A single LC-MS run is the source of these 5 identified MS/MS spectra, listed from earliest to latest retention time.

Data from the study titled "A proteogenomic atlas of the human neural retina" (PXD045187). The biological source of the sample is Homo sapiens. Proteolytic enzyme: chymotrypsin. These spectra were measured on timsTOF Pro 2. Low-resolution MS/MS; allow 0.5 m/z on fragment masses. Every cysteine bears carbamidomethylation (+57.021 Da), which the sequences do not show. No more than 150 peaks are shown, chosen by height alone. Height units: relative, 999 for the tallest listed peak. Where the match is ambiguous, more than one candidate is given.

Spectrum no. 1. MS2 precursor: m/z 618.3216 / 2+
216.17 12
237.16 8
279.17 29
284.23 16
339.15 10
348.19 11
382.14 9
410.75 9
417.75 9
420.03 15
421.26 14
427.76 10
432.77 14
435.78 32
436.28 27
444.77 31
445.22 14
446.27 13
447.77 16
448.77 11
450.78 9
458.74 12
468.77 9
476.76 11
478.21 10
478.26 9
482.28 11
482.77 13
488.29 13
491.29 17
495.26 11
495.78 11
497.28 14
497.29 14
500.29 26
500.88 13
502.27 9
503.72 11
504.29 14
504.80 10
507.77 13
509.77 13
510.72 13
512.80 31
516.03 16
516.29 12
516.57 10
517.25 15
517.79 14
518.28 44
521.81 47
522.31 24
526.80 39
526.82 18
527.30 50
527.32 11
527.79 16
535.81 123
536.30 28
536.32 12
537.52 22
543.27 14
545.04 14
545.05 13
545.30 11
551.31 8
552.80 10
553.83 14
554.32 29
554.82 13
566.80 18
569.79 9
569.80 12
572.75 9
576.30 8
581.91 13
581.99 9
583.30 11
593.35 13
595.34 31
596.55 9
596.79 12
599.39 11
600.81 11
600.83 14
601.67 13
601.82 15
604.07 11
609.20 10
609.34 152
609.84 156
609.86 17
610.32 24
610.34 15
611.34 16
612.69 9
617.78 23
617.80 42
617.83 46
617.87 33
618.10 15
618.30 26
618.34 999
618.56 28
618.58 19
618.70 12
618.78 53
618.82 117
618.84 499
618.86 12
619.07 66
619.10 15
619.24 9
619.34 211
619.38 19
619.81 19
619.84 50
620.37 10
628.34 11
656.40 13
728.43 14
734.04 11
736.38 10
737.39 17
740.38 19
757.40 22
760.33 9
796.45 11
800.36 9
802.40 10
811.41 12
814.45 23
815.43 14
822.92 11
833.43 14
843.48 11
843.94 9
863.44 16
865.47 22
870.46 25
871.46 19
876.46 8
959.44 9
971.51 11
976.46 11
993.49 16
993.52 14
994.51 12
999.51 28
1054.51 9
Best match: ELEKRASGQAF (confidence 99%)
Stretches of unproven order: E1-L2, E3-K4, A6-S7, G8-Q9
Ion assignments:
237.16: y2
348.19: y3-NH3
482.28: b4-H2O
500.29: b4
535.81: b10++
609.34: precursor-H2O++
656.40: b5
736.38: y7
796.45: b7-H2O
814.45: b7
815.43: b7 isotope
976.46: y9-NH3
993.49: y9
999.51: b9

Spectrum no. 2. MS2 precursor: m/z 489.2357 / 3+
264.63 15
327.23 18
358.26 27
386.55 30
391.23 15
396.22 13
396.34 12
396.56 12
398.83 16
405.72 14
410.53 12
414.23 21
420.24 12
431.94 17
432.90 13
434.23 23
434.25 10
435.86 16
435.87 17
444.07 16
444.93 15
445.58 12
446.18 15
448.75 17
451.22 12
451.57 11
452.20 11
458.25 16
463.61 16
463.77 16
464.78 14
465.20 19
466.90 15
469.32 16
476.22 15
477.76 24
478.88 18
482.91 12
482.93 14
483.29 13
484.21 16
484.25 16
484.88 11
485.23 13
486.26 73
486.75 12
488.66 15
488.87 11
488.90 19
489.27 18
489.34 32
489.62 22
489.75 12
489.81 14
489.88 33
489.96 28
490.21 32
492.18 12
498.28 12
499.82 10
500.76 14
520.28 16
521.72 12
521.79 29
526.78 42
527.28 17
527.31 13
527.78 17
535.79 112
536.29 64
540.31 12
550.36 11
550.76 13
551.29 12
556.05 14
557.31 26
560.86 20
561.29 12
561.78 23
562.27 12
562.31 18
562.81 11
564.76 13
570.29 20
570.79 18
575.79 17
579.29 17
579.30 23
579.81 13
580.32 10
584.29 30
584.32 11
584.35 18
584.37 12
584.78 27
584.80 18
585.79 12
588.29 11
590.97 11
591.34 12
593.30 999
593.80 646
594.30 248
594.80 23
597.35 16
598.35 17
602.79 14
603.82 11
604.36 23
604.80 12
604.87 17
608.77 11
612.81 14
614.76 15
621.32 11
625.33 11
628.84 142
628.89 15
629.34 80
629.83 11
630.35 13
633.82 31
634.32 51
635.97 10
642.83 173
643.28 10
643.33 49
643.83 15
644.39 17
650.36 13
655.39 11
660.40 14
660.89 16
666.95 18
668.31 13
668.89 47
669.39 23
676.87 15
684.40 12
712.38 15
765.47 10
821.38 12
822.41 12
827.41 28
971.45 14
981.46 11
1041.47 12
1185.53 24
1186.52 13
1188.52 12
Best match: RSPKENDSGVDVY (confidence 99%)
Stretches of unproven order: R1-D7, S8-G9
Ion assignments:
414.23: b7++
486.26: b9++
526.78: b10-H2O++
535.79: b10++
584.29: b11-H2O++
593.30: b11++
633.82: b12-H2O++
642.83: b12++
827.41: b7
1185.53: b11
1186.52: b11 isotope

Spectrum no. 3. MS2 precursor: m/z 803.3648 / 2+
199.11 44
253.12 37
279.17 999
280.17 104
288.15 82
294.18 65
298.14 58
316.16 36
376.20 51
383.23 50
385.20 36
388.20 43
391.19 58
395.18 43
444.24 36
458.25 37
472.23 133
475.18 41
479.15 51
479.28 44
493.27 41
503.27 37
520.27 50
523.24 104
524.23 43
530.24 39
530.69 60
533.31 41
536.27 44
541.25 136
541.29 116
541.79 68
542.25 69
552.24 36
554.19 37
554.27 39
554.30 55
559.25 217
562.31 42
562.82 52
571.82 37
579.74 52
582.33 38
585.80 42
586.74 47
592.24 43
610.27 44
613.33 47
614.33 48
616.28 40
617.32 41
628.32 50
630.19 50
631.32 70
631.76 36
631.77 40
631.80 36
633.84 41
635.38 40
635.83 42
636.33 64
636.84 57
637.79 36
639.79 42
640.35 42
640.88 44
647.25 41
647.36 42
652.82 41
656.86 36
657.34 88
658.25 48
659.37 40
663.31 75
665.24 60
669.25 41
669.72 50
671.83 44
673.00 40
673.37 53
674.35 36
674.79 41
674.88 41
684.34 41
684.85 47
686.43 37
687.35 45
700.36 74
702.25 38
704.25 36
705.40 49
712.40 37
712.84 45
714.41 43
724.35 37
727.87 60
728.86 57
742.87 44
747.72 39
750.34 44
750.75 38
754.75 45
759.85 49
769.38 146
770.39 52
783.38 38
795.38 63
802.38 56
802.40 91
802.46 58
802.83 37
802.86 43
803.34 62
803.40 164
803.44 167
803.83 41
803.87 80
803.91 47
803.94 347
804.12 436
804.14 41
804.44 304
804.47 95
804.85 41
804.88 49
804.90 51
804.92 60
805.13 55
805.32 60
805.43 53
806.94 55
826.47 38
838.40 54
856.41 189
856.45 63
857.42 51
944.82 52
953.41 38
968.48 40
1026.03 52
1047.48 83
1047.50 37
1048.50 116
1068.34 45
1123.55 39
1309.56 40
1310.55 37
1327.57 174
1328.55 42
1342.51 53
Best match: ADTPSSPSIDQVEPY (confidence 99%)
Stretches of unproven order: A1-T3, P7-I9, Q11-E13, P14-Y15
Ion assignments:
279.17: y2
288.15: b3
385.20: b4
444.24: a5
472.23: b5
541.25: b6-H2O
559.25: b6
617.32: y5-H2O
635.38: y5
750.34: y6
838.40: b9-H2O
856.41: b9
953.41: b10-H2O
1047.48: y9
1309.56: b13-H2O
1327.57: b13
1328.55: b13 isotope

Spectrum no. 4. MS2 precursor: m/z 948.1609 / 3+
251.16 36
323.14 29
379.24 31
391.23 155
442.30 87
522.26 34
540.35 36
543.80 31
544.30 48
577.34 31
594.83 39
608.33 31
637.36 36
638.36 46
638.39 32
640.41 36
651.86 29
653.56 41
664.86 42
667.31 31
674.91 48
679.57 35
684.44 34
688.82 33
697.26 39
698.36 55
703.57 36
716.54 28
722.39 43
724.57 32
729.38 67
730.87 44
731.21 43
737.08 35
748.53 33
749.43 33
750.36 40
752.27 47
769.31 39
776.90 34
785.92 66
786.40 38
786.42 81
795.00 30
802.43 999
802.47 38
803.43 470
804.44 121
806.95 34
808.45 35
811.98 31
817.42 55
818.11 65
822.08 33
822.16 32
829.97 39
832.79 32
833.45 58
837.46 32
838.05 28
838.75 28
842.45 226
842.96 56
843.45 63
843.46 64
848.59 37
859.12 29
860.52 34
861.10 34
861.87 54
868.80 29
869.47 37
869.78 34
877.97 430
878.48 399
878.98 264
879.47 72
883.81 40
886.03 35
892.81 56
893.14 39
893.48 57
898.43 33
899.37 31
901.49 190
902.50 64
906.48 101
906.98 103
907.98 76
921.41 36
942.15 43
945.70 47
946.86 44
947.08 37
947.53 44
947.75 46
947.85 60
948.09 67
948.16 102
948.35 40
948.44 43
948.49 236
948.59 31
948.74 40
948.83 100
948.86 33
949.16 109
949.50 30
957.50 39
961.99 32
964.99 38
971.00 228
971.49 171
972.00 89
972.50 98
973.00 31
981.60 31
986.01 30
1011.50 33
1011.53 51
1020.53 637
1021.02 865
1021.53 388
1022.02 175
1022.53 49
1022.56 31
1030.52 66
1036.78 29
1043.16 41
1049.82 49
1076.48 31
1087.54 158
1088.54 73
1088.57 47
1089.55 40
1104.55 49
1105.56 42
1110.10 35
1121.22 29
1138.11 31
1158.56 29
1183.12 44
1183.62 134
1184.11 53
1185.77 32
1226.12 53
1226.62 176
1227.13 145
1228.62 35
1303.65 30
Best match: RTALPTSGSSAGELELLAGEVPARSPGAF at M+1 (confidence 99%)
Stretches of unproven order: R1-L4, P5-T6, S7-L17, P22-S25, P26-F29
Ion assignments:
391.23: y4
442.30: b4
640.41: b6
802.43: y8
842.45: b17++
877.97: b18++
901.49: y9
902.50: y9 isotope
906.48: b19++
971.00: b20++
1021.02: b21++
1030.52: y10
1087.54: y11
1088.54: y11 isotope
1158.56: y12
1226.62: b25++

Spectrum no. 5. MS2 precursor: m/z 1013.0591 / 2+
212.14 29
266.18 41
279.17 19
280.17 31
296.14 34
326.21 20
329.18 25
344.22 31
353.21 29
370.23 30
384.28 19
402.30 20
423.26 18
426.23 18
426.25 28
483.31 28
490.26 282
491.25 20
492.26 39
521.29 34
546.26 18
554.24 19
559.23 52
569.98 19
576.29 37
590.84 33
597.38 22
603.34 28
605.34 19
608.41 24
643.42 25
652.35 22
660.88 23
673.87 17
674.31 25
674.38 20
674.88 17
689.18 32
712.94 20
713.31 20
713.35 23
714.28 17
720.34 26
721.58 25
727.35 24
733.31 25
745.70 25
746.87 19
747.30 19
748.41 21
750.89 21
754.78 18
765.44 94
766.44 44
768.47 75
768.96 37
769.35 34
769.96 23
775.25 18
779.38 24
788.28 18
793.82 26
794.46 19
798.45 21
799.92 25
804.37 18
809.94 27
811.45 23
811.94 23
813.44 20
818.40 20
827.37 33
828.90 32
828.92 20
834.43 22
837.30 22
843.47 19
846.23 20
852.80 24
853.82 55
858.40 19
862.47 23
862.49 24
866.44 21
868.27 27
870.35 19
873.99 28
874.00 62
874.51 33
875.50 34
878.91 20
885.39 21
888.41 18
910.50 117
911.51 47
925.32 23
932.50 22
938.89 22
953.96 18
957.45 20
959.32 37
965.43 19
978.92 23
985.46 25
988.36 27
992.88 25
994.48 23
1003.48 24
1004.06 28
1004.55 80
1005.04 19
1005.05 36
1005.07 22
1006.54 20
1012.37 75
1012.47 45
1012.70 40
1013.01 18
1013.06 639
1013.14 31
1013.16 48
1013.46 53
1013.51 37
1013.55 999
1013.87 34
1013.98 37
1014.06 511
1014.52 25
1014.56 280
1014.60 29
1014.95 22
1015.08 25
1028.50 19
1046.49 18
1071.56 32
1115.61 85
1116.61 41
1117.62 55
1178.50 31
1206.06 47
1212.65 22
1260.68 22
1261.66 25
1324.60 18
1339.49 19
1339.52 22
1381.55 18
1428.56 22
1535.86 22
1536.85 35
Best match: SGKAPPNLPPGVPPLLPNPY (confidence 99%)
Stretches of unproven order: S1-A4, P5-N7, P10-V12, P14-L15, P17-N18, P19-Y20
Ion assignments:
279.17: y2
326.21: b4-H2O
344.22: b4
423.26: b5-H2O
490.26: y4
491.25: y4 isotope
521.29: b6-NH3
603.34: y5
652.35: b7
747.30: b8-H2O
748.41: b8-NH3
765.44: b8
766.44: b8 isotope
813.44: y7
834.43: a9
862.49: b9
910.50: y8
911.51: y8 isotope
1004.06: precursor-H2O++
1115.61: b12
1116.61: b12 isotope
1212.65: b13
1260.68: y12
1535.86: b16